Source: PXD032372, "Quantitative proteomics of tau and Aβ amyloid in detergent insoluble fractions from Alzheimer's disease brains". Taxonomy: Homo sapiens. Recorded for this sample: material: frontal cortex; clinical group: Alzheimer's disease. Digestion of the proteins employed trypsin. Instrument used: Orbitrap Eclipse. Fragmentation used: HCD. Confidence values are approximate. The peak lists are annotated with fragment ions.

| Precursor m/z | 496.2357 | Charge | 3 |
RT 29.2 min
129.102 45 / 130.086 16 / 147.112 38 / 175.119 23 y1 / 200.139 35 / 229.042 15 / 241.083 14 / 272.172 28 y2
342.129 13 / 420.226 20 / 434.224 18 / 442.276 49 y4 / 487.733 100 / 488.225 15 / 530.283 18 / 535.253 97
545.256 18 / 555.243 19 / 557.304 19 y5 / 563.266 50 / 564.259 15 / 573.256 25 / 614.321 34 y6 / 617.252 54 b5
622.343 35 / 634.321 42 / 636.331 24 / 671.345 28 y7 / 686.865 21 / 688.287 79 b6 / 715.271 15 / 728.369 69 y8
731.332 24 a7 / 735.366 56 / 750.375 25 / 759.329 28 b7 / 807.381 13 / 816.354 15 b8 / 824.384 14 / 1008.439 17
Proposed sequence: DRSEEAAGGGDGLPR, probability 99%
Mods: none
Molecular formula: C58H95N21O25
Backbone bonds with an ion: 9 of 14
Protein match: Adenylate cyclase type 2 (ADCY2, Q08462)
Organism: Homo sapiens
Neutral mass: 1485.685 Da
Order taken from the database: D1-E5, G12-L13
Looks chimeric with: QETVDC(+57.02)LK/2 at m/z 496.74, with y1 at 147.112; y3 at 420.226; y4 at 535.253; b5 at 573.256; y5 at 634.321; y6 at 735.366